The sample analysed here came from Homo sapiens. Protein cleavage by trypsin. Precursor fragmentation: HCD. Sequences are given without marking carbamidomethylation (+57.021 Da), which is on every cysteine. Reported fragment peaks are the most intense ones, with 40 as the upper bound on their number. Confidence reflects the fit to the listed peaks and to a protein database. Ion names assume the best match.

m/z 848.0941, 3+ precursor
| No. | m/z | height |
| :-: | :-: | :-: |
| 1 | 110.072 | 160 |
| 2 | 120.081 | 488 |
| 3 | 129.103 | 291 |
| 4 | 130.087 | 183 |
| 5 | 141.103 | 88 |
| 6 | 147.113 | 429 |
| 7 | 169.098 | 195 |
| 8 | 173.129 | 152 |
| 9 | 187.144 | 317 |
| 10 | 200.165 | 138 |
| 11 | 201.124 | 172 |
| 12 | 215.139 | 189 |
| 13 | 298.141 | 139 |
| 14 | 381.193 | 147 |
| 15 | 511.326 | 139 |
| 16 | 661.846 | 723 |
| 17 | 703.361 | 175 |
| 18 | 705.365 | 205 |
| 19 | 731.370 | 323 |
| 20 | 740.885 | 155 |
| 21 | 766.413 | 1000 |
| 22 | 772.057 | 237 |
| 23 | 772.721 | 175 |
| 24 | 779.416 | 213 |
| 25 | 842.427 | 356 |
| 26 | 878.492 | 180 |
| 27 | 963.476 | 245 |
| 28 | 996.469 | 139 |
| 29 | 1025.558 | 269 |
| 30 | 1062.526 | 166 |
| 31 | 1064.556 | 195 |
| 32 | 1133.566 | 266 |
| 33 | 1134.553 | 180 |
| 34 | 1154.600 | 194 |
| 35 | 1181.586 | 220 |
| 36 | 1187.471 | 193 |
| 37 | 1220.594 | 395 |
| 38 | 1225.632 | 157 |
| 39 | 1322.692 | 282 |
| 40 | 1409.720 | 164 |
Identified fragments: 147.11: y1 +K, 779.42: y7, 878.49: y8 +V, 1025.56: y9 +F, 1154.60: y10 +E, 1225.63: y11 +A, 1322.69: y12 +P, 661.85: y12++, 1409.72: y13 +S, 705.37: y13++, 740.89: y14++ +A, 772.06: y21+++, 1062.53: b9, 1133.57: b10 +A, 1220.59: b11 +S, 129.10: y1-H2O, 130.09: y1-NH3, 963.48: y18-NH3++, 298.14: b3-H2O, 201.12: a2, 842.43: parent-NH3+++, 141.10: int PA-CO, 169.10: int PA, 120.08: immonium F
Rank 1: IDSQRDFTVASPAEFVTRFGGNK
Match probability: 90%
Chemical formula: C112H172N32O36 | Calculated monoisotopic mass: 2541.2612 Da | Share of listed intensity explained: 62% | Bond coverage: 10 of 22 | Protein's organism: Homo sapiens | Order not shown by the fragments: I1-D2, S3-V9, T17-N22